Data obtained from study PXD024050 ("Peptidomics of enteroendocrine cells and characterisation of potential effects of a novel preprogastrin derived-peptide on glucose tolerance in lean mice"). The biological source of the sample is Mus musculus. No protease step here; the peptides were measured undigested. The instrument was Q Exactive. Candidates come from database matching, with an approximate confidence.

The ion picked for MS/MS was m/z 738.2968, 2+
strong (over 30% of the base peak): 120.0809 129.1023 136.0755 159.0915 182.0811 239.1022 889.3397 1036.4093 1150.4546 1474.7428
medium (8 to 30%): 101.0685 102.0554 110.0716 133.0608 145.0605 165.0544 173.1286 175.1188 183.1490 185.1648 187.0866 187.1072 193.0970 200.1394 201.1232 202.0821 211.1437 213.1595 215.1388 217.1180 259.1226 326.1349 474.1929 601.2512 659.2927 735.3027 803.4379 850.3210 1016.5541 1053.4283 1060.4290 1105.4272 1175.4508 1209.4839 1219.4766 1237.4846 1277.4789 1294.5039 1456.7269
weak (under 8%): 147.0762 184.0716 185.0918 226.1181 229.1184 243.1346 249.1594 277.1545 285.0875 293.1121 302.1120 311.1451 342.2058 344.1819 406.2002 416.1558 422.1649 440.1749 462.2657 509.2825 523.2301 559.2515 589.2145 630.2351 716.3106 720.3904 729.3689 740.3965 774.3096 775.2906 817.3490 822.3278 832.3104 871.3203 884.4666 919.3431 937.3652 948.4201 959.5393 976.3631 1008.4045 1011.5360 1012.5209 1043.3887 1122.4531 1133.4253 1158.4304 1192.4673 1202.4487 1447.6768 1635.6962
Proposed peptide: GGWDSRDDFNSGY, 0.99
PTMs: none
Molecular formula: C63H82N18O24
Calculated mass: 1474.5749 Da
Cleavages seen: 9 of 12
Measured neutral mass: 1474.579 Da
Annotation: 182.0811 y(1); 159.0915 immonium W; 136.0755 immonium Y; 889.3397 b(8); 1150.4546 b(10); 239.1022 y(2); 1036.4093 b(9); 120.0809 immonium F; 1237.4846 b(11); 202.0821 int(NS); 326.1349 y(3); 1294.5039 b(12); 1175.4508 y(10); 1219.4766 b(11)-H2O; 1060.4290 y(9); 1277.4789 b(12)-NH3; 474.1929 int(DSRD); 145.0605 int(SG); 659.2927 b(6); 1209.4839 a(11); 184.0716 int(NS-H2O); 774.3096 b(7); 302.1120 int(WD); 1133.4253 b(10)-NH3; 1122.4531 a(10); 1158.4304 y(10)-NH3; 416.1558 b(4); 871.3203 b(8)-H2O; 440.1749 y(4); 422.1649 y(4)-H2O